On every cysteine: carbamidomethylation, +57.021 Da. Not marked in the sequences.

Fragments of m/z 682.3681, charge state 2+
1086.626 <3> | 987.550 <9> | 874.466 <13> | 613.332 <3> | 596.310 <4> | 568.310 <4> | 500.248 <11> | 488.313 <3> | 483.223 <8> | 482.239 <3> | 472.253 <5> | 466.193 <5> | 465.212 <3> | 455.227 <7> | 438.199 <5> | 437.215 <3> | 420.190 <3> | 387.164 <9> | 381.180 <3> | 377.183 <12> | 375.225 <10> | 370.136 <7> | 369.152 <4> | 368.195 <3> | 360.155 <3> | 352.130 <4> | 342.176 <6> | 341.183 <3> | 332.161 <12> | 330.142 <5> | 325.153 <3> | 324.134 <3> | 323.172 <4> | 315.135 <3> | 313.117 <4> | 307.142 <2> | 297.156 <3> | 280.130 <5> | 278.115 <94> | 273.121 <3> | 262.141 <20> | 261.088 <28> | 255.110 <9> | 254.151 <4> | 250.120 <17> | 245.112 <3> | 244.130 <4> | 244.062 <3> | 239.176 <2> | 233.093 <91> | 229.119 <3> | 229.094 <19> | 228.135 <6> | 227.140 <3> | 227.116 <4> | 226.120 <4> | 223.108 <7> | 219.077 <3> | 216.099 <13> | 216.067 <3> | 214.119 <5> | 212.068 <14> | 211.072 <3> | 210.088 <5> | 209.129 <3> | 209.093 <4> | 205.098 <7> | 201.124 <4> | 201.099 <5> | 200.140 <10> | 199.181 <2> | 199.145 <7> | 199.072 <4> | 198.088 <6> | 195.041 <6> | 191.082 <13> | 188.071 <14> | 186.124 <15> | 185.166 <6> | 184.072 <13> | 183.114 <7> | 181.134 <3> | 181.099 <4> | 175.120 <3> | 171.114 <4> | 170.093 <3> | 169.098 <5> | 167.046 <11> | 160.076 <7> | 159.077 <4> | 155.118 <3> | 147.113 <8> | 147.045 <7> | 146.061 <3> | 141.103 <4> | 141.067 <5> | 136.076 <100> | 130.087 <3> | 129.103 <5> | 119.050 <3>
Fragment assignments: y1 = 147.11; y2 = 262.14; y3 = 375.23; y4 = 488.31; y8 = 874.47; y9 = 987.55; y10 = 1086.63; b2 = 278.12; b3 = 377.18; y1-18 = 129.10; y1-17 = 130.09; y2-18 = 244.13; y2-17 = 245.11; b2-17 = 261.09; b3-17 = 360.16; b4-18 = 472.25; a2 = 250.12; internal GTN-18 = 255.11; internal GTN = 273.12; internal TNN = 330.14; internal NNI = 342.18; internal GTNN = 387.16; Imm-Y = 136.08
Possible peptides:
  YNVLGTNNIIDK	99%
Modifications: none
Mass error: +5.4 ppm
Bond coverage: 7 of 11
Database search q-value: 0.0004
From protein: Heterogeneous nuclear ribonucleoprotein U-like protein 1 (MGAL_10B089237, A0A8B6GMB0)
Position in protein: 451-462
Stretches of unproven order: Y1-N2, G5-N8

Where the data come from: This sample is of Mytilus galloprovincialis origin. Experimental condition: material: digestive gland. Protease: trypsin. Instrument = LTQ Orbitrap Velos.